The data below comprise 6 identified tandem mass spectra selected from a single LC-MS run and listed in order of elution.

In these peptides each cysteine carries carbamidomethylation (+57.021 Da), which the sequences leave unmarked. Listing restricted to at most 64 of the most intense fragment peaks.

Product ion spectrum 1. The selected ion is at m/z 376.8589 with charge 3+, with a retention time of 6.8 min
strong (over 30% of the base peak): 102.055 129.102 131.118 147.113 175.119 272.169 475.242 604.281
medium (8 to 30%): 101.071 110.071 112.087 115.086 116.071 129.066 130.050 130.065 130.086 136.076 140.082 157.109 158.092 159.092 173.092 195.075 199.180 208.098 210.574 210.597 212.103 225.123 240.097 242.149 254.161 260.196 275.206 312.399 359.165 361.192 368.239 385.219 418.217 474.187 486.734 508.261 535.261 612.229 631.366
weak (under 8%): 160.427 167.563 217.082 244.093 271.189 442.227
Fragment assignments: 175.119 (y1 +R), 361.192 (y2 +W), 418.217 (y3 +G), 475.242 (y4 +G), 604.281 (y5 +E), 486.734 (y8^2 +PRD), 254.161 (b2 +RP), 157.109 (y1-H2O), 158.092 (y1-NH3), 508.261 (b4-NH3), 244.093 (int EGG), 102.055 (imm E), 112.087 (imm R-NH3), 159.092 (imm W)
First choice: RPRDEGGWR
Match confidence: near certain
Calculated mass: 1127.5584 Da | Precursor mass error: -3.2 ppm | Intensity explained: 38% | Protein: Eukaryotic translation initiation factor 3 subunit A (Eif3a, P23116) | Order not fixed by the main ion series: R3-D4

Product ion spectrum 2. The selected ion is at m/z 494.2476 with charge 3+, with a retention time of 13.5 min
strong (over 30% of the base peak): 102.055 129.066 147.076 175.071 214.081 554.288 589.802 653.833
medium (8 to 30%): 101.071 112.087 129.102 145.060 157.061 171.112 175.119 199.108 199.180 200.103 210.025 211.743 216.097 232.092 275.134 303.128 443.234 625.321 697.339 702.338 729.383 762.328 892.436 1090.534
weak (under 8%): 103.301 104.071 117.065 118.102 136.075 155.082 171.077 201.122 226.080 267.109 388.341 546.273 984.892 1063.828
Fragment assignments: 175.119 (y1 +R), 443.234 (y4 +PNG), 554.288 (y9^2), 589.802 (y10^2 +A), 625.321 (y11^2 +A), 653.833 (y12^2 +G), 697.339 (y13^2 +S), 175.071 (b2 +SS), 232.092 (b3 +G), 303.128 (b4 +A), 729.383 (y6-NH3), 892.436 (y7-NH3), 1090.534 (y9-NH3), 157.061 (b2-H2O), 214.081 (b3-H2O), 147.076 (a2), 275.134 (a4), 101.071 (int GA-CO), 117.065 (int SG-CO), 129.066 (int GA), 145.060 (int SG), 171.112 (int PT-CO), 199.108 (int PT), 200.103 (int GAA), 216.097 (int SGA), 112.087 (imm R-NH3), 136.075 (imm Y)
First choice: SSGAAPTYFRPNGR
Match confidence: near certain
Calculated mass: 1479.7219 Da | Precursor mass error: -0.6 ppm | Intensity explained: 79% | Protein: 85/88 kDa calcium-independent phospholipase A2 (Pla2g6, P97819) | Order not fixed by the main ion series: P6-R10, P11-G13

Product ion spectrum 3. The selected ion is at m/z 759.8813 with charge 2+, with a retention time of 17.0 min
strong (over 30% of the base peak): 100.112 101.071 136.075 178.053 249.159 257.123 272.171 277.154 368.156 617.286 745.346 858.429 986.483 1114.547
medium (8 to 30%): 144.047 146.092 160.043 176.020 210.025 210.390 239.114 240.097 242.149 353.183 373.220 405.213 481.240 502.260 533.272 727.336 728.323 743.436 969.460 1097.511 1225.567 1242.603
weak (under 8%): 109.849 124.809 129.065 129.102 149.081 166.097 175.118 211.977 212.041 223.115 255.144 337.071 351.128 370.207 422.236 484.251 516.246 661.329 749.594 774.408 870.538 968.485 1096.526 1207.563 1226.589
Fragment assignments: 175.118 (y1 +R), 272.171 (y2 +P), 373.220 (y3 +T), 502.260 (y4 +E), 617.286 (y5 +D), 745.346 (y6 +Q), 858.429 (y7 +L), 986.483 (y8 +Q), 1114.547 (y9 +Q), 1242.603 (y10 +Q), 277.154 (b2 +YL), 405.213 (b3 +Q), 533.272 (b4 +Q), 661.329 (b5 +Q), 774.408 (b6 +L), 255.144 (y2-NH3), 484.251 (y4-H2O), 727.336 (y6-H2O), 728.323 (y6-NH3), 968.485 (y8-H2O), 969.460 (y8-NH3), 1096.526 (y9-H2O), 1097.511 (y9-NH3), 1225.567 (y10-NH3), 516.246 (b4-NH3), 249.159 (a2), 242.149 (int LQ), 257.123 (int QQ), 370.207 (int LQQ), 101.071 (imm Q), 136.075 (imm Y)
First choice: YLQQQLQDETPR
Match confidence: near certain
Calculated mass: 1517.7474 Da | Precursor mass error: +0.4 ppm | Intensity explained: 71% | Protein: Testis-specific serine kinase substrate (Tsks, O54887) | Order not fixed by the main ion series: Y1-L2

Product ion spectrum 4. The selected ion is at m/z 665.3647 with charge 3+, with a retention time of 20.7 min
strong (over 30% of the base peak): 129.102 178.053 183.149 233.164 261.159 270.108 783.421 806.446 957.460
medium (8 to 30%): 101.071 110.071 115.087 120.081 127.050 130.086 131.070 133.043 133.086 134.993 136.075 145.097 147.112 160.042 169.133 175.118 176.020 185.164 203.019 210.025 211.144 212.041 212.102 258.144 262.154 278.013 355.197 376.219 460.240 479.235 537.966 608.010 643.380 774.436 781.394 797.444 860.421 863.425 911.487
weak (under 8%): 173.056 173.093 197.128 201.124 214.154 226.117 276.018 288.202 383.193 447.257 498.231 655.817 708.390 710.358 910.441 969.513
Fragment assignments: 147.112 (y1 +K), 376.219 (y3 +TQ), 447.257 (y4 +A), 643.380 (y6 +PV), 708.390 (y12^2), 806.446 (y14^2 +PV), 608.010 (y16^3 +PL), 173.056 (b2 +GD), 270.108 (b3 +P), 383.193 (b4 +L), 129.102 (y1-H2O), 130.086 (y1-NH3), 258.144 (y2-NH3), 797.444 (y14-H2O^2), 355.197 (a4), 101.071 (imm Q)
First choice: GDPLPVKDRIEMPVATQK
Match confidence: very likely
Calculated mass: 1993.0666 Da | Precursor mass error: +2.8 ppm | Intensity explained: 31% | Protein: Ropporin-1-like protein (Ropn1l, Q9EQ00) | Order not fixed by the main ion series: G1-D2, P5-V6, K7-M12, P13-V14, T16-Q17

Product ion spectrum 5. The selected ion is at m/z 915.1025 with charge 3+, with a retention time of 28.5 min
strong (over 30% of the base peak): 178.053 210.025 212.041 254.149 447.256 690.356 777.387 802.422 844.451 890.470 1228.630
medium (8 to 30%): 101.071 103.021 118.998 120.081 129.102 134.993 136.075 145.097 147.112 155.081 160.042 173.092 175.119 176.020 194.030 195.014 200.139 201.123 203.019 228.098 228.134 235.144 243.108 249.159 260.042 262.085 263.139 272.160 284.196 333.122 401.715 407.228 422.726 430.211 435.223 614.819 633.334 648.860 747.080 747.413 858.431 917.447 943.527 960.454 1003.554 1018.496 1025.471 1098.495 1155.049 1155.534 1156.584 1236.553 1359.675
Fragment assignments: 147.112 (y1 +K), 802.422 (y6), 401.715 (y6^2), 917.447 (y7 +D), 1018.496 (y8 +T), 1228.630 (y10 +PI), 614.819 (y10^2), 1359.675 (y11 +M), 1098.495 (y18^2), 173.092 (b2 +AT), 272.160 (b3 +V), 435.223 (b4 +Y), 129.102 (y1-H2O), 200.139 (y3-NH3^2), 155.081 (b2-H2O), 254.149 (b3-H2O), 145.097 (a2), 407.228 (a4), 101.071 (imm Q), 120.081 (imm F), 136.075 (imm Y)
First choice: ATVYIFENQACSMPITDPCELRK
Match confidence: near certain
Calculated mass: 2742.2815 Da | Precursor mass error: +1.5 ppm | Intensity explained: 38% | Protein: Spermatogenesis-associated protein 20 (Spata20, Q80YT5) | Order not fixed by the main ion series: A1-T2, F6-S12, P14-I15, P18-R22

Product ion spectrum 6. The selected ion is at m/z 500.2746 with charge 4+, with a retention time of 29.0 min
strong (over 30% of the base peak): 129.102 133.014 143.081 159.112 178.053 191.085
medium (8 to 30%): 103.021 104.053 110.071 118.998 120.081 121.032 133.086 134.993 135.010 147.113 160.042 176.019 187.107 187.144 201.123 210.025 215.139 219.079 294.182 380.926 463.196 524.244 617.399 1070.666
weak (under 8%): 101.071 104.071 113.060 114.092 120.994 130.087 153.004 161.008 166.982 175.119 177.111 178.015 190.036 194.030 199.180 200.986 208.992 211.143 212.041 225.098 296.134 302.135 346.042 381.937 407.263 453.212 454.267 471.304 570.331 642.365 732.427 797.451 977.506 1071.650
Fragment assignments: 147.113 (y1 +K), 294.182 (y2 +F), 407.263 (y3 +L), 617.399 (y5 +PL), 732.427 (y6 +D), 1070.666 (y9 +PLK), 797.451 (y14^2), 219.079 (b2 +SM), 129.102 (y1-H2O), 130.087 (y1-NH3), 191.085 (a2), 296.134 (int SHA), 302.135 (int SVD), 454.267 (int PLKD), 104.053 (imm M), 110.071 (imm H), 120.081 (imm F)
First choice: SMSVDLSHAPLKDPLLFK
Match confidence: very likely
Calculated mass: 1997.0656 Da | Precursor mass error: +1.9 ppm | Intensity explained: 27% | Protein: Bridge-like lipid transfer protein family member 3B (Bltp3b, A2RSJ4) | Order not fixed by the main ion series: S1-M2, S3-V4, D5-A9, P10-K12, P14-L15

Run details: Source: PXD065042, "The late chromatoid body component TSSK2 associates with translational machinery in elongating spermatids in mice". The sample was obtained from Mus musculus. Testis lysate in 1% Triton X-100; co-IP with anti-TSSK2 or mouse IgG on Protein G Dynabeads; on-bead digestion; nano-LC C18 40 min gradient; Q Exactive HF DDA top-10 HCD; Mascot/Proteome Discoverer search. Experimental condition: strain: C57BL/6; material: testis lysate; treatment: anti-TSSK2 immunoprecipitation; extract: co-immunoprecipitation on Protein G beads. Proteins were subjected to digestion with trypsin. Measured on Q Exactive HF (HCD).